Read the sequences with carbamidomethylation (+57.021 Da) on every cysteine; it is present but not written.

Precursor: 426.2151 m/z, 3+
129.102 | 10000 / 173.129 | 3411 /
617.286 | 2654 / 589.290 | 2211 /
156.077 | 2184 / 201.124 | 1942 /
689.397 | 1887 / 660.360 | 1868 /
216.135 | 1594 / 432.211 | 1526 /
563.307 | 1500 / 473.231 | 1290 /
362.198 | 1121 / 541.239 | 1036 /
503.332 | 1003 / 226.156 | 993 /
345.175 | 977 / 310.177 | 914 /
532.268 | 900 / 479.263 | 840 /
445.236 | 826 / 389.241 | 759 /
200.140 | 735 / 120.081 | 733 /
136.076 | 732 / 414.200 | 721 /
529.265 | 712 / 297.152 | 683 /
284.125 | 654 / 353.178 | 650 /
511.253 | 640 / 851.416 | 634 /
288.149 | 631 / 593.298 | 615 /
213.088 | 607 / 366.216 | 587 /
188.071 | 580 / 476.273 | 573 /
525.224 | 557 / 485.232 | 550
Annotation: [(389.241, "y3 +KEL"), (476.273, "y4 +S"), (563.307, "y5 +S"), (660.360, "y6 +P"), (288.149, "b2 +MR"), (345.175, "b3 +G"), (473.231, "b4 +Q"), (617.286, "b6 +SG"), (445.236, "a4"), (589.290, "a6")]
Candidate peptides:
1. MRGQSGPSSKEL | secure
Modified residues: none
Formula: C51H89N17O19S
Monoisotopic mass: 1275.6241 Da
Precursor mass error: -0.5 ppm
Bond coverage: 7 of 11
Protein: Protein disulfide-isomerase (pdi-3, G5ED07)
Species: Caenorhabditis elegans
Measured neutral mass: 1275.623 Da
Order not shown by the fragments: M1-R2, S5-G6, K10-L12

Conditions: The material is from Caenorhabditis elegans. Sample conditions: strain: syp-4::ha(ie29); gfp::cosa-1(meIs8); genotype: HA-tagged SYP-4, GFP-tagged COSA-1; material: meiotic nuclei from germline; time: young adult (48 hours after L1); medium: peptone-enriched nematode growth medium with E. coli OP50; treatment: bait: anti-HA antibody (SYP-4::HA); extract: anti-HA immunoprecipitation, in-gel digestion. The proteins were cleaved with chymotrypsin.